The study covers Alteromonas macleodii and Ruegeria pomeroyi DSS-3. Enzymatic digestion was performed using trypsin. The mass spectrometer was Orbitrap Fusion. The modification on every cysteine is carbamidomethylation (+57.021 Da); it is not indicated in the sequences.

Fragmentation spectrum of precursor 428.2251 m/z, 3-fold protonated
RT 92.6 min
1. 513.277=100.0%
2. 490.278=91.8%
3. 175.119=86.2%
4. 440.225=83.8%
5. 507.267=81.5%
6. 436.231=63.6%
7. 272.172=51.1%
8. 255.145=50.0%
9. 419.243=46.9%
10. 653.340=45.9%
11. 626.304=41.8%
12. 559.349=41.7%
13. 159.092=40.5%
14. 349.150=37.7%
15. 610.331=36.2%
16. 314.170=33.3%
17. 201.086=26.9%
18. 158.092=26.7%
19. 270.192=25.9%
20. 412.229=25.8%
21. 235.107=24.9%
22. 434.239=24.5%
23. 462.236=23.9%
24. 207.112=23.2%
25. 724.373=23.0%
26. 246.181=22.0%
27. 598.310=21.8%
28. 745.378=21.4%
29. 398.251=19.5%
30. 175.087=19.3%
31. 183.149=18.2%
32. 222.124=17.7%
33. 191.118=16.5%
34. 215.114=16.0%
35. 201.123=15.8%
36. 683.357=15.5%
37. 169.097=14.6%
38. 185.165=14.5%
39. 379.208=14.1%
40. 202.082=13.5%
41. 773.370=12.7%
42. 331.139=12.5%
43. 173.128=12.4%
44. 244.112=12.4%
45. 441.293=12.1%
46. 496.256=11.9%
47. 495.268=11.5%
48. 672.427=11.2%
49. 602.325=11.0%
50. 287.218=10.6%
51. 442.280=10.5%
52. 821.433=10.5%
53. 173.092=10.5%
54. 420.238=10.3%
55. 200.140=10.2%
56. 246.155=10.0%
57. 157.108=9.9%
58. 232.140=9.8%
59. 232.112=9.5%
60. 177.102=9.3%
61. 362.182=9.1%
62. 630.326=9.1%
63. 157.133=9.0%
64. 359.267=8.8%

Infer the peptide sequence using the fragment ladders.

Precursor record: m/z 428.2251 | charge 3+ | neutral mass 1281.653 Da.

y ions in order from the C-terminus, measured from water plus a proton (19.018):
y1 175.119: +156.101 = R
y2 272.172: +97.053 = P
y3 419.243: +147.071 = F
y4 490.278: +71.035 = A
y5 653.340: +163.062 = Y
y6 724.373: +71.033 = A
y7 821.433: +97.060 = P
Step from the last y ion to MH+: 461.23 = a stretch of undetermined residues

b ions in order from the N-terminus, measured from a proton (1.007):
b2 235.107: +234.100 = a gap (could be A + Y, or F + S, or H + P, in either order)
b3 349.150: +114.043 = N
b4 462.236: +113.086 = L/I
b6 630.326: +168.090 = a gap (could be A + P, in either order)

Sequence with mass gaps: <gap 234.100>NLPAYAFPR. Any L could be I.

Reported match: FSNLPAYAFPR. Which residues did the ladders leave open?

234.100: FS, 234.100 by calculation
The peptide's calculated mass is 1281.651 Da.

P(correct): 0.99
Ions assigned:
175.119 y_1 +R
272.172 y_2 +P
419.243 y_3 +F
490.278 y_4 +A
653.340 y_5 +Y
724.373 y_6 +A
821.433 y_7 +P
235.107 b_2 +FS
349.150 b_3 +N
462.236 b_4 +L
630.326 b_6 +PA
157.108 y_1-H2O
158.092 y_1-NH3
255.145 y_2-NH3
331.139 b_3-H2O
207.112 a_2
434.239 a_4
602.325 a_6
Probably mixed in: RGPEWFAGFGR, charge 3, m/z 427.22; its peaks: y_2 232.140, y_3 379.208, y_4 436.231, b_4 440.225, y_5 507.267, b_5 626.304, b_6 773.370